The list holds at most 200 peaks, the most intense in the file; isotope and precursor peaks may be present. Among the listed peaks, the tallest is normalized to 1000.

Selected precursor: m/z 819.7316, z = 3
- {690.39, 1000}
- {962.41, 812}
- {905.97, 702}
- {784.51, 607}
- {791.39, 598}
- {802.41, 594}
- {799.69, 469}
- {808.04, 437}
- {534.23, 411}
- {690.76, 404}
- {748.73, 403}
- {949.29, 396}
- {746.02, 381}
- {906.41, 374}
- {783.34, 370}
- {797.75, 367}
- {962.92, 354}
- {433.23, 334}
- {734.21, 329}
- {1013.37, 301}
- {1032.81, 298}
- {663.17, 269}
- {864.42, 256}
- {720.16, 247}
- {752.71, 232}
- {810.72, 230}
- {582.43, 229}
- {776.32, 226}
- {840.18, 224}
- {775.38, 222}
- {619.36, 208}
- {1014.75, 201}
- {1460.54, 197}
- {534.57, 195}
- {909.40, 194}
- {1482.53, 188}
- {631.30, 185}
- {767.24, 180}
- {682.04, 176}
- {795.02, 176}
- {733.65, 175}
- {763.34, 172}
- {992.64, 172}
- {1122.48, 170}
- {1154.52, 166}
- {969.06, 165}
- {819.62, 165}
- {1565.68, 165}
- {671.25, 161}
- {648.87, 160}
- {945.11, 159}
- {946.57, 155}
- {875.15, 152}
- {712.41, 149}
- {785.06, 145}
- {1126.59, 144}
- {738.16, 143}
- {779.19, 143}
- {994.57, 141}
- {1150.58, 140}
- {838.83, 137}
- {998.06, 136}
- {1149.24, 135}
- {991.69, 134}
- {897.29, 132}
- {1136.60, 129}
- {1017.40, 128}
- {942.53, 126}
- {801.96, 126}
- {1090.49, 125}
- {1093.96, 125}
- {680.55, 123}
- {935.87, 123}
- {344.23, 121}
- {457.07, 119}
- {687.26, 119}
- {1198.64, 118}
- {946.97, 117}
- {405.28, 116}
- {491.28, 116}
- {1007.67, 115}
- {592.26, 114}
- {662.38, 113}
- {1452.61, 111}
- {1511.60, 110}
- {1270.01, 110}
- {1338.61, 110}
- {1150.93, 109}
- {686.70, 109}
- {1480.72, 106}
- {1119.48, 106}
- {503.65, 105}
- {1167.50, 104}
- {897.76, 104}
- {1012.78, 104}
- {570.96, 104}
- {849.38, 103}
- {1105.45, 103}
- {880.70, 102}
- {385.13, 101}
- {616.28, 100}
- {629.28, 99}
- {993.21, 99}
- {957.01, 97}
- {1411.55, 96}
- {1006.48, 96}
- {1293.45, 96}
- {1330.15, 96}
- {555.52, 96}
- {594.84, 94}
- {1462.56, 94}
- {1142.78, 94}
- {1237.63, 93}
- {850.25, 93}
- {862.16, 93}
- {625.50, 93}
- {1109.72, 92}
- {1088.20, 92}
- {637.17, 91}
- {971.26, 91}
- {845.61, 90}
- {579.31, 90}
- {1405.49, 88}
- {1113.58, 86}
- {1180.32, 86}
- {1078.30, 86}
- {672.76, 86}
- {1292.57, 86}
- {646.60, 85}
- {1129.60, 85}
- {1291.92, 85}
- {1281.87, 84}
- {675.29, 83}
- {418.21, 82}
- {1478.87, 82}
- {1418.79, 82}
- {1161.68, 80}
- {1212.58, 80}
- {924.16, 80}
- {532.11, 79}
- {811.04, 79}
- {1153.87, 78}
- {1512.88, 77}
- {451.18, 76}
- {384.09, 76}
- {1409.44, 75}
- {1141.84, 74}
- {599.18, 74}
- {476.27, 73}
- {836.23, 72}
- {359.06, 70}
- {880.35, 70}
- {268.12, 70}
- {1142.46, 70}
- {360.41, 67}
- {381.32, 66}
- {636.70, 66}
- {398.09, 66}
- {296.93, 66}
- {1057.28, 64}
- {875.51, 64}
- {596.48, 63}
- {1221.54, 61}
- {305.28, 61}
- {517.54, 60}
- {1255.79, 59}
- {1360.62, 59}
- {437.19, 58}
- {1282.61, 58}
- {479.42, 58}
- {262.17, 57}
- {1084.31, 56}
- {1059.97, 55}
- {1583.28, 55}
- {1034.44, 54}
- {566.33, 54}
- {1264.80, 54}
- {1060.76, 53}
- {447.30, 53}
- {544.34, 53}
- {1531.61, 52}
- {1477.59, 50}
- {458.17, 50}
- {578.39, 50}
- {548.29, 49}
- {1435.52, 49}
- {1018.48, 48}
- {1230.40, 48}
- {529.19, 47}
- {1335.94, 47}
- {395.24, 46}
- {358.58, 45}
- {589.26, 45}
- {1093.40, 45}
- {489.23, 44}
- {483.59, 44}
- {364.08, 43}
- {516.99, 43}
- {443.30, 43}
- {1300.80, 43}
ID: (tmtpro)-DAATAGDVNGDGYADLITGNSR
Estimated confidence: highly likely, 90%
Elemental formula: C95[13C]7H162N28[15N]2O40; Monoisotopic mass: 2456.1740 Da; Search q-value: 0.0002; Protein match: Putative integrin-like protein (KY5_4224c, A0A291QC94); Location: 262-283; Taxon: Streptomyces formicae; Observed mass: 2456.173 Da; Order not fixed by the main ion series: D1-A2, A3-A5, G10-Y13, G19-N20, S21-R22
Assignments:
- b17^2, 962.41
- b16^2, 905.97
- b6, 791.39
- y5, 534.23
- b7, 906.41
- y4, 433.23
- b5, 734.21
- b18^2, 1013.37
- y15^2, 776.32
- y9, 946.57
- b2, 491.28
- y14, 1452.61
- b13, 1511.60
- y13, 1338.61
- b9, 1119.48
- b15^2, 849.38
- y8, 875.51
- y2, 262.17
- b3-18, 544.34

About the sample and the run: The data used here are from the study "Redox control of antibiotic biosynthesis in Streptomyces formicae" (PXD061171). This one is from Streptomyces formicae. Experimental condition: material: whole-cell biomass; medium: SFM agar; time: 5 days growth. Proteins were proteolysed with trypsin. For these measurements the instrument was Orbitrap Eclipse and fragmentation was done by CID. Fragment masses are of low resolution, good to about 0.5 m/z.